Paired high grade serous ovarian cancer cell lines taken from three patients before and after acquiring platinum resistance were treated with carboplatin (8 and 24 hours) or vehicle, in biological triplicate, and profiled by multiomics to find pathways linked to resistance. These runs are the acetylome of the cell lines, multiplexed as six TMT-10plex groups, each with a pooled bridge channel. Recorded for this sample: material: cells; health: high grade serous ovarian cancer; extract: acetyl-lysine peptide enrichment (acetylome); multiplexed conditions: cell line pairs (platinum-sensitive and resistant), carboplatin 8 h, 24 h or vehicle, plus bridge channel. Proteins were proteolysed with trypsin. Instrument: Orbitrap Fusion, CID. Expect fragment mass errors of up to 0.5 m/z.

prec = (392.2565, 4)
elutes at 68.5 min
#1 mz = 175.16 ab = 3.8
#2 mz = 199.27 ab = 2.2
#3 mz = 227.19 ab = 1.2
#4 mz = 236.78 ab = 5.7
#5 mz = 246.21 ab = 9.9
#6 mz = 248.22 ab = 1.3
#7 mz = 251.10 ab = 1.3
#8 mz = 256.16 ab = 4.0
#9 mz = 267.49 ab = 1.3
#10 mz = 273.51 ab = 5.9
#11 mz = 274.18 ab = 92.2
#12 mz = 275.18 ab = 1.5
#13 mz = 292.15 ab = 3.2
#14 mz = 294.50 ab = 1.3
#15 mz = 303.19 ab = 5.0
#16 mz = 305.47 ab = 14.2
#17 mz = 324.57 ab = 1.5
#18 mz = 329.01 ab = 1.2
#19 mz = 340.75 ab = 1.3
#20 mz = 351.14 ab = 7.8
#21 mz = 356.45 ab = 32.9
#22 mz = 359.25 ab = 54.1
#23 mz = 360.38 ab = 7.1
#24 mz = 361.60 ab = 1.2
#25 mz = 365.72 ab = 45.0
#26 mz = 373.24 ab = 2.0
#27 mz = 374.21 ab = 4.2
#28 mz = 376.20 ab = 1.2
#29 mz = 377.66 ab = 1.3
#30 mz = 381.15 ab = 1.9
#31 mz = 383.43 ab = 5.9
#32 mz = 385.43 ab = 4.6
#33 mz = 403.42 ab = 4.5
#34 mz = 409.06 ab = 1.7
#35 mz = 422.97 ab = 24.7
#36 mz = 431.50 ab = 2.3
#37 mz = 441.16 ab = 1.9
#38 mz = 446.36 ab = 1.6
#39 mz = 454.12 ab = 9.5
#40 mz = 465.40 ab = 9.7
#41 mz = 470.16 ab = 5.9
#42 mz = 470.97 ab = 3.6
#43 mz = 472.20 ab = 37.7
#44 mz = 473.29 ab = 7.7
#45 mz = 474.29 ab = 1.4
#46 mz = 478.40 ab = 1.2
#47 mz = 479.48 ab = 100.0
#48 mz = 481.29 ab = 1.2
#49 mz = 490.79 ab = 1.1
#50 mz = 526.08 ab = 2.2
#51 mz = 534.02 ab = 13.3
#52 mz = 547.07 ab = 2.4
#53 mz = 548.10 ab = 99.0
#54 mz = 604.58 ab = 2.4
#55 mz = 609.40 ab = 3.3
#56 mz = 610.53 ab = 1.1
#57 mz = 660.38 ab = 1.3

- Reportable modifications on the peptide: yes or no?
  Yes, namely a TMT 6/10/11-plex tag on the N-terminus and a TMT 6/10/11-plex tag on K1.

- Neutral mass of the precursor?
  1564.997 Da = 4 × (m/z − 1.00728).

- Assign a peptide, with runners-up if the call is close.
  [+229.1629]-K[+229.1629]WALHILAR
Match probability: 0.99

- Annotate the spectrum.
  [(479.48, "b4^2+"), (548.10, "b5^2+"), (359.25, "y3"), (365.72, "b5^3+"), (472.20, "y4"), (422.97, "b3^2+"), (305.47, "y5^2+"), (246.21, "y2"), (473.29, "y4 M+1"), (360.38, "y3 M+1"), (236.78, "y4^2+"), (175.16, "y1"), (609.40, "y5"), (604.58, "b6^2+"), (610.53, "y5 M+1")]

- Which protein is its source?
  Importin-7 (IPO7, O95373), residues 262 to 270.